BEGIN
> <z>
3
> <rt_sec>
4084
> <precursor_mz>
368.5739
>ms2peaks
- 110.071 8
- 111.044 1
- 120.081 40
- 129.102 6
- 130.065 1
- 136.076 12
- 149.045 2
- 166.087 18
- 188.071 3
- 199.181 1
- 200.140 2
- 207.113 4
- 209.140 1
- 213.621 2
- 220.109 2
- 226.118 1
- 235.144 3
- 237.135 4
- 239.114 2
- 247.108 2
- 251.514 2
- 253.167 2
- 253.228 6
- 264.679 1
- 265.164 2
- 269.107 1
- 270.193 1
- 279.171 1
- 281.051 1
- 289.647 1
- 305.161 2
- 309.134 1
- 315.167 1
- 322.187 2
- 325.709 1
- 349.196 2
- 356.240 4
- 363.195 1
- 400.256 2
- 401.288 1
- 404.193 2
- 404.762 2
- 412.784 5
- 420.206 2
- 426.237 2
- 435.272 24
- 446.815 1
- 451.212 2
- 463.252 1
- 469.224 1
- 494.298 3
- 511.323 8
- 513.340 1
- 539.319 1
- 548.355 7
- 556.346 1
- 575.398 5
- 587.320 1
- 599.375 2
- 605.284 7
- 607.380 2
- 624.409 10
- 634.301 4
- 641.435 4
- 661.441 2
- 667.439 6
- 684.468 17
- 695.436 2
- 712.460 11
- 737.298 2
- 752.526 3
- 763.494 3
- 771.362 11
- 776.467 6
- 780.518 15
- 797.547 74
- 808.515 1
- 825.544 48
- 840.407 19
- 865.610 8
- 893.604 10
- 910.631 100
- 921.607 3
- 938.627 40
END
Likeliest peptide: KRALSLRLF (confidence 95%)
Theoretical neutral mass: 1102.6975 Da
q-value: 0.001
From protein: Zinc finger CCCH-type with G patch domain-containing protein (ZGPAT, Q8N5A5)
Position in protein: 452-460
Measured neutral mass: 1102.700 Da
Stretches of unproven order: K1-A3, L4-S5
Matched peaks:
mz,ion
120.081,Imm-F
166.087,y1
279.171,y2
356.240,b3
404.762,b7-NH3++
435.272,y3
548.355,y4
797.547,a7
808.515,b7-NH3
825.544,b7
910.631,a8
921.607,b8-NH3
938.627,b8

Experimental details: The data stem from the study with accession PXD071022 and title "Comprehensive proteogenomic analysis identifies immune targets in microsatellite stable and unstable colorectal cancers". The sample originates from Homo sapiens. Sample details: material: primary tumor tissue (colon); clinical group: colorectal adenocarcinoma; extract: HLA class I peptides (W6/32 immunoprecipitation). Digestion: none; peptides measured without protease treatment. Acquisition instrument: Orbitrap Ascend.